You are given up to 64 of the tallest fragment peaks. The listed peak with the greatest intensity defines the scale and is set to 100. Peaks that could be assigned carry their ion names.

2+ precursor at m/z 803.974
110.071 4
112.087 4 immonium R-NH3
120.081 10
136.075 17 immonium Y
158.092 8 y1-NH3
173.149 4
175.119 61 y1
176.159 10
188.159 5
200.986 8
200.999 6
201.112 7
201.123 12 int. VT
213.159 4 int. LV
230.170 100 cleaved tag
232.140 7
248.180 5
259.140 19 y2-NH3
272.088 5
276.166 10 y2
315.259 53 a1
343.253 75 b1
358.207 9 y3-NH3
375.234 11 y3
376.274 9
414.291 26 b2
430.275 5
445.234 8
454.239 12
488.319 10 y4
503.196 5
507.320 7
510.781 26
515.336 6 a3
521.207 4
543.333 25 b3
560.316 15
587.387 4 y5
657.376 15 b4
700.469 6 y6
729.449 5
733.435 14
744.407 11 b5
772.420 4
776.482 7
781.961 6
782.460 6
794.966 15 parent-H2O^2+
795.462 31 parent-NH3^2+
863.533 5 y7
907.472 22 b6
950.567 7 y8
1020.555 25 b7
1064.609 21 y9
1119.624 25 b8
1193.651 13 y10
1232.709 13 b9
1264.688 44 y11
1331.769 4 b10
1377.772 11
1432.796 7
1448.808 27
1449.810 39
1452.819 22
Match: [+229.1629]-IAENSYLVIVTR
Chance of being right: 99%
Mods: a TMT 6/10/11-plex tag on the N-terminus; Molecular formula: C70[13C]4H124N17[15N]O21; Matched intensity: 70%; Cleavages seen: 11 of 11; Species: Oceanidesulfovibrio marinus; Residues whose order the peaks leave open: none

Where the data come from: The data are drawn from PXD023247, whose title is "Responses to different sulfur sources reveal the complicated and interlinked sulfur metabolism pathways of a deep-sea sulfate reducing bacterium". The sample was obtained from Oceanidesulfovibrio marinus. Conditions of this sample: run type: fraction series; strain: CS1; material: cells. The protease used was trypsin. Precursors were fragmented using HCD; instrument: Q Exactive Plus.